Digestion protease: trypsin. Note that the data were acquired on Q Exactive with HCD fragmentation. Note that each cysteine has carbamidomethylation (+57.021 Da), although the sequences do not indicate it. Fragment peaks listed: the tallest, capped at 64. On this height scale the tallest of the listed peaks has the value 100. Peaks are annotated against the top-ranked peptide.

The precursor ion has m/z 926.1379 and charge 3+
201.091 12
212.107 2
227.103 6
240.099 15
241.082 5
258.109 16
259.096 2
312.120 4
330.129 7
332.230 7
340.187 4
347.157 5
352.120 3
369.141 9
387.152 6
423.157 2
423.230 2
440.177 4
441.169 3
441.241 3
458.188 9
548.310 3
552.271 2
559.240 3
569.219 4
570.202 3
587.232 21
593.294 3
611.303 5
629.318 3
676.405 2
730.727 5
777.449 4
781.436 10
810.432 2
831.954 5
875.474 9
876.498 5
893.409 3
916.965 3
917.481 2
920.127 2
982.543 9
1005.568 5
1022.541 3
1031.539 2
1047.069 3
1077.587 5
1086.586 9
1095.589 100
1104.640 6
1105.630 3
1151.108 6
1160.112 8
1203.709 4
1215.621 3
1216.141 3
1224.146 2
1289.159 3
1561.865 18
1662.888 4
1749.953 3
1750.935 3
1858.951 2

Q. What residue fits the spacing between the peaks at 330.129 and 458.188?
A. The distance between the peaks is 128.059, which fits the residue mass of glutamine (Q), 128.059.

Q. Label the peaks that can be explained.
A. 332.230 is y3 +GKK; 548.310 is y5 +TD; 676.405 is y6 +K; 777.449 is y7 +T; 876.498 is y8 +V; 1005.568 is y9 +E; 1104.640 is y10 +V; 1203.709 is y11 +V; 1561.865 is y14 +PNF; 781.436 is y14(2+); 1662.888 is y15 +T; 831.954 is y15(2+); 1749.953 is y16 +S; 875.474 is y16(2+); 982.543 is y18(2+) +LT; 1047.069 is y19(2+) +E; 1095.589 is y20(2+) +P; 1160.112 is y21(2+) +E; 1224.146 is y22(2+) +Q; 201.091 is b2 +AE; 330.129 is b3 +E; 458.188 is b4 +Q; 587.232 is b5 +E; 917.481 is y17-NH3(2+); 1086.586 is y20-H2O(2+); 1151.108 is y21-H2O(2+); 1215.621 is y22-NH3(2+); 312.120 is b3-H2O; 440.177 is b4-H2O; 441.169 is b4-NH3; 569.219 is b5-H2O; 570.202 is b5-NH3; 559.240 is a5; 920.127 is p-H2O(3+); 227.103 is int EP; 240.099 is int EQ-H2O; 258.109 is int EQ; 340.187 is int PEL; 369.141 is int EEQ-H2O; 387.152 is int EEQ; 629.318 is int PELTST

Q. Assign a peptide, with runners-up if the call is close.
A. AEEQEPELTSTPNFVVEVTKTDGKK, probability 99%

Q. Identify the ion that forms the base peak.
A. m/z 1095.589, ion y20(2+), the last 20 residues (PELTSTPNFVVEVTKTDGKK), charge 2+.

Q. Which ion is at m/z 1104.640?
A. Peak m/z 1104.640 -> y10: the last 10 residues (VEVTKTDGKK), charge 1+.

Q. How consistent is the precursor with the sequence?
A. The m/z should be 926.1344 in theory, so the error is +3.8 ppm.